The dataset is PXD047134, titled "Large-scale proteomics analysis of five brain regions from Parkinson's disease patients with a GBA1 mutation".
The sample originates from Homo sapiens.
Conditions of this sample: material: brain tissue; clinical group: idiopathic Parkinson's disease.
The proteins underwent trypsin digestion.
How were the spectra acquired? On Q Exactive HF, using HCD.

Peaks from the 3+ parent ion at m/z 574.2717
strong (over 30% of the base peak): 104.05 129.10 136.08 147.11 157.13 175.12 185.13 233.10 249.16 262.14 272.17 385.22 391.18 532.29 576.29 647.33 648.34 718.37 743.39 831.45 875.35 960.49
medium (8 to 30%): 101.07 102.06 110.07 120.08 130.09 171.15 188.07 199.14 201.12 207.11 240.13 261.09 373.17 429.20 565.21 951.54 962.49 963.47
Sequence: MEENEKELAAC[Carbamidomethyl]QLR
Match confidence: 0.99
Alternative assignments: none close
Monoisotopic mass: 1719.7920 Da | Explained intensity: 30% | Backbone bonds with an ion: 7 of 13 | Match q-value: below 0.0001 | Protein match: Kinesin-1 heavy chain (KIF5B, P33176) | Position in protein: 622-635 | Measured neutral mass: 1719.793 Da | Order not fixed by the main ion series: M1-E2, E3-K6, C11-L13
Peak assignments: immonium Q (101.07); immonium E (102.06); immonium M (104.05); y1 (175.12); a2 (233.10); b2 (261.09); y4 (576.29); y5 (647.33); y6 (718.37); y7 (831.45); y8 (960.49)